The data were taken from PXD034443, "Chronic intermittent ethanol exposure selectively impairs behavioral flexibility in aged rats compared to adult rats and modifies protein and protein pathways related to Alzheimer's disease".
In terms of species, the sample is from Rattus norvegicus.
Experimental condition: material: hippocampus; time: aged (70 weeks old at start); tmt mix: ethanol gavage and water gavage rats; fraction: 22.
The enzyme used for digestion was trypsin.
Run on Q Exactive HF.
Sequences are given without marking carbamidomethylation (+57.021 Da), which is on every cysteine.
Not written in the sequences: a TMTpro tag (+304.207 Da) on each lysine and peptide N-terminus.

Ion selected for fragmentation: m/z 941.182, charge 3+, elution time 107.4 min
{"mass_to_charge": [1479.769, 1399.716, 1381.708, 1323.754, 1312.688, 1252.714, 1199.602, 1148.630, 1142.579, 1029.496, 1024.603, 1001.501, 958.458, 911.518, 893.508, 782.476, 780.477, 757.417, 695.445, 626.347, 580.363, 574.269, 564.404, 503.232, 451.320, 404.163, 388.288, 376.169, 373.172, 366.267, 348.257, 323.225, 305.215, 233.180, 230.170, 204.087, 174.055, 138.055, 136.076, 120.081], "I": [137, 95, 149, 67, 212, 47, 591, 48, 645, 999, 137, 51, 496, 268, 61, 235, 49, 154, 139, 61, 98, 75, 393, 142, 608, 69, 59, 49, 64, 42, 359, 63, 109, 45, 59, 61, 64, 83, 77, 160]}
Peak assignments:
451.320: y1
564.404: y2
695.445: y3
782.476: y4
911.518: y5
1024.603: y6
1252.714: y8
1323.754: y9
626.347: b3
958.458: b5
1029.496: b6
1142.579: b7
1199.602: b8
1312.688: b9
1399.716: b10
893.508: y5-H2O
1381.708: b10-H2O
1001.501: a6
373.172: SVAD internal
136.076: Y immonium
305.215: tag ion
Possible sequences:
#1 GYTNW(diox)AIGLSVADLIESMLK 85%
Modified residues: dioxidation on W5
Chemical formula: C115[13C]14H207N25[15N]4O38S
Theoretical neutral mass: 2820.5229 Da
Matched intensity: 75%
Observed mass: 2820.524 Da
Residues the ladder does not order: G1-T3, N4-W5, D13-L14